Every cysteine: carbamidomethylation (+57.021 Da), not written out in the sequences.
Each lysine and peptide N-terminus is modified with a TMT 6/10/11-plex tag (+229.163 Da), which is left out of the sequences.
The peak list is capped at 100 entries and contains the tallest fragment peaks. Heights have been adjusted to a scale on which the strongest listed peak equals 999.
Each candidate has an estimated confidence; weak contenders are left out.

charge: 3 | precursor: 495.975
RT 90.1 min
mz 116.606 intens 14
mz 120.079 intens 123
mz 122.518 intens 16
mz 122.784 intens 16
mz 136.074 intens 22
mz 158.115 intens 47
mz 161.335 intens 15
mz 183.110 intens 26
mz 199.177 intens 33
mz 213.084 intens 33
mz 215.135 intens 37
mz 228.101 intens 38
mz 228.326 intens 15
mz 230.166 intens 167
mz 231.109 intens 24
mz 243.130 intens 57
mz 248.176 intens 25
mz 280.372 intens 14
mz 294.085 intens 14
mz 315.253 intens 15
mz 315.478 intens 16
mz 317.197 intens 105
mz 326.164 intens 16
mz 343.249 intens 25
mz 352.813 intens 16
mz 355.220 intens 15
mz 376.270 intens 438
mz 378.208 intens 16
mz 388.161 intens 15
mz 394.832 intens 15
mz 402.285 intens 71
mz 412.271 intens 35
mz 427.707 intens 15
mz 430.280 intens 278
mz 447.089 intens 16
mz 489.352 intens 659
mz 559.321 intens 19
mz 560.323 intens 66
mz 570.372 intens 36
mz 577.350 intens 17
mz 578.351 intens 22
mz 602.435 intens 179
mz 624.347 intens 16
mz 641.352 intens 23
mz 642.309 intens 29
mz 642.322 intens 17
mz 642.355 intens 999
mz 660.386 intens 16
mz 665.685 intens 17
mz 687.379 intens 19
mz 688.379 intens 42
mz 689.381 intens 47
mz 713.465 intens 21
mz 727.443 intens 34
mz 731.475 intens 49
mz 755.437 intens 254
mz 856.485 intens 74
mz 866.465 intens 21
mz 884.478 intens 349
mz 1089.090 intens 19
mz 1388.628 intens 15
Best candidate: SLPDLEILK
Confidence: 99%
PTMs: only the fixed ones
Elemental formula: C63[13C]8H122N12[15N]2O19
Explained intensity: 79%
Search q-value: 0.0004
Taxon: Mus musculus
Observed mass: 1484.903 Da
Order taken from the database: P3-D4
Assigned peaks:
- 642.36: b4
- 489.35: y2
- 376.27: y1
- 884.48: b6
- 430.28: b2
- 755.44: b5
- 602.44: y3
- 230.17: intact tag
- 317.20: b1
- 856.49: a6
- 402.29: a2
- 243.13: internal LE
- 731.48: y4
- 215.14: internal LE-CO
- 412.27: b2-H2O
- 727.44: a5
- 213.08: internal PD
- 713.47: y4-H2O
- 866.47: b6-H2O
- 326.16: internal LPD
- 624.35: b4-H2O

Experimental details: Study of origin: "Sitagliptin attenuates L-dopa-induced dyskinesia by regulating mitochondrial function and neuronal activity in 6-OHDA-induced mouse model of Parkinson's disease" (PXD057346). The sample is from Mus musculus. The study tests whether sitagliptin, an antidiabetic drug, reduces L-dopa-induced dyskinesia in a mouse model of Parkinson's disease made by unilateral 6-OHDA lesion. Lesioned mice received L-dopa with vehicle or with sitagliptin for 11 days, and striatal proteomes were compared by TMT 11-plex labelling with high-pH fractionation. Recorded for this sample: run type: fraction series; material: striatum; mixed conditions: vehicle + L-dopa and sitagliptin + L-dopa; fraction: fraction 07. The protease here was trypsin. These are HCD spectra acquired on Orbitrap Exploris 240.